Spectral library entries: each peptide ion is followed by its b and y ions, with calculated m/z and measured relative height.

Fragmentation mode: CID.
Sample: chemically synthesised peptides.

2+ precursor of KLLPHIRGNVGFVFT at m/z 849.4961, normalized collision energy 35
242.19 <1> [b2] / 267.13 <2> [y2] / 355.27 <6> [b3] / 366.20 <1> [y3]
452.32 <1> [b4] / 458.30 <1> [b8²⁺] / 513.27 <1> [y4] / 515.32 <1> [b9²⁺]
555.31 <1> [y10²⁺] / 564.85 <2> [b10²⁺] / 570.29 <1> [y5] / 589.38 <2> [b5]
593.36 <2> [b11²⁺] / 623.84 <2> [y11²⁺] / 666.90 <24> [b12²⁺] / 669.36 <6> [y6]
672.36 <7> [y12²⁺] / 702.47 <15> [b6] / 716.43 <65> [b13²⁺] / 728.91 <7> [y13²⁺]
783.40 <1> [y7] / 785.45 <7> [y14²⁺] / 789.97 <100> [b14²⁺] / 840.43 <12> [y8]
858.57 <3> [b7] / 915.59 <1> [b8] / 996.53 <7> [y9] / 1029.63 <4> [b9]
1109.61 <4> [y10] / 1128.70 <8> [b10] / 1185.72 <3> [b11] / 1246.67 <1> [y11]
1332.79 <2> [b12] / 1343.72 <28> [y12] / 1431.86 <3> [b13] / 1456.81 <2> [y13]
1569.89 <1> [y14] / 1578.93 <1> [b14]

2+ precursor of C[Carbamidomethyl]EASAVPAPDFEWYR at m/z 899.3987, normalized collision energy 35
290.08 <2> [b2] / 338.18 <1> [y2] / 361.12 <8> [b3] / 448.15 <1> [b4]
519.19 <4> [b5] / 524.26 <1> [y3] / 542.25 <1> [y8²⁺] / 618.26 <30> [b6]
640.31 <1> [y10²⁺] / 653.30 <1> [y4] / 715.31 <1> [b7] / 754.86 <1> [y13²⁺]
786.35 <5> [b8] / 800.37 <1> [y5] / 819.38 <1> [y14²⁺] / 883.40 <1> [b9]
915.40 <1> [y6] / 998.42 <1> [b10] / 1012.45 <6> [y7] / 1083.49 <1> [y8]
1145.49 <1> [b11] / 1180.54 <100> [y9] / 1274.54 <1> [b12] / 1279.61 <9> [y10]
1350.65 <1> [y11] / 1437.68 <1> [y12] / 1460.62 <1> [b13] / 1508.72 <1> [y13]
1623.68 <1> [b14]

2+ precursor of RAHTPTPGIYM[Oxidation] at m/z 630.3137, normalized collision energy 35
228.15 <7> [b2] / 282.16 <1> [b5²⁺] / 329.12 <46> [y2] / 365.20 <10> [b3]
381.21 <3> [b7²⁺] / 409.72 <8> [b8²⁺] / 442.20 <4> [y3] / 466.25 <64> [b4]
466.26 <64> [b9²⁺] / 499.22 <9> [y4] / 516.74 <3> [y9²⁺] / 547.79 <62> [b10²⁺]
552.26 <3> [y10²⁺] / 563.30 <4> [b5] / 596.27 <100> [y5] / 664.35 <74> [b6]
697.32 <4> [y6] / 761.41 <2> [b7] / 794.38 <35> [y7] / 818.43 <6> [b8]
895.42 <13> [y8] / 931.51 <70> [b9] / 1032.48 <5> [y9] / 1094.57 <28> [b10]
1103.52 <1> [y10]

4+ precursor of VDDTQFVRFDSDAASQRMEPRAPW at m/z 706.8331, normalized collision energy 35
205.10 <1> [y1] / 215.10 <2> [b2] / 265.15 <1> [y4²⁺] / 302.15 <1> [y2]
330.13 <3> [b3] / 373.19 <1> [y3] / 378.20 <1> [y6²⁺] / 431.18 <3> [b4]
467.23 <1> [y12³⁺] / 481.24 <2> [b8²⁺] / 505.58 <1> [y13³⁺] / 529.29 <1> [y4]
534.59 <1> [y14³⁺] / 554.77 <1> [b9²⁺] / 559.24 <3> [b5] / 572.93 <1> [y15³⁺]
585.80 <2> [y9²⁺] / 612.29 <5> [b10²⁺] / 621.95 <3> [y16³⁺] / 626.34 <9> [y5]
629.31 <8> [y10²⁺] / 646.97 <2> [b17³⁺] / 655.80 <4> [b11²⁺] / 664.83 <11> [y11²⁺]
673.99 <29> [y17³⁺] / 690.65 <3> [b18³⁺] / 700.35 <4> [y12²⁺] / 707.01 <1> [y18³⁺]
713.32 <1> [b12²⁺] / 733.66 <4> [b19³⁺] / 748.84 <4> [b13²⁺] / 755.38 <1> [y6]
757.86 <12> [y13²⁺] / 766.01 <1> [b20³⁺] / 784.35 <2> [b14²⁺] / 798.72 <28> [y20³⁺]
801.38 <23> [y14²⁺] / 805.37 <4> [b7] / 818.05 <1> [b21³⁺] / 827.87 <1> [b15²⁺]
858.89 <6> [y15²⁺] / 870.74 <100> [y22³⁺] / 874.08 <1> [b23³⁺] / 886.42 <1> [y7]
891.90 <1> [b16²⁺] / 909.09 <60> [y23³⁺] / 932.43 <9> [y16²⁺] / 961.47 <1> [b8]
1010.48 <2> [y17²⁺] / 1035.47 <1> [b18²⁺] / 1099.99 <1> [b19²⁺] / 1108.54 <1> [b9]
1223.57 <1> [b10] / 1257.62 <1> [y10] / 1425.63 <1> [b12] / 1496.67 <1> [b13]

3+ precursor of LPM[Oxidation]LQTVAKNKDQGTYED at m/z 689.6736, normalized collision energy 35
211.14 <4> [b2] / 263.09 <6> [y2] / 358.18 <8> [b3] / 426.15 <8> [y3]
471.26 <6> [b4] / 478.20 <1> [y8²⁺] / 527.20 <4> [y4] / 535.23 <7> [y9²⁺]
556.81 <6> [b10²⁺] / 584.22 <10> [y5] / 599.27 <23> [y10²⁺] / 599.32 <23> [b5]
620.86 <17> [b11²⁺] / 634.79 <24> [y11²⁺] / 678.37 <20> [b12²⁺] / 700.37 <10> [b6]
712.28 <33> [y6] / 734.85 <15> [y13²⁺] / 742.40 <12> [b13²⁺] / 770.91 <9> [b14²⁺]
798.88 <22> [y14²⁺] / 799.44 <33> [b7] / 821.44 <41> [b15²⁺] / 827.31 <10> [y7]
855.42 <72> [y15²⁺] / 870.48 <26> [b8] / 902.97 <77> [b16²⁺] / 928.94 <100> [y16²⁺]
955.40 <6> [y8] / 967.49 <49> [b17²⁺] / 977.46 <51> [y17²⁺] / 998.57 <8> [b9]
1069.44 <17> [y9] / 1112.61 <2> [b10] / 1197.54 <3> [y10] / 1240.71 <1> [b11]
1268.58 <3> [y11] / 1367.64 <1> [y12] / 1468.69 <1> [y13]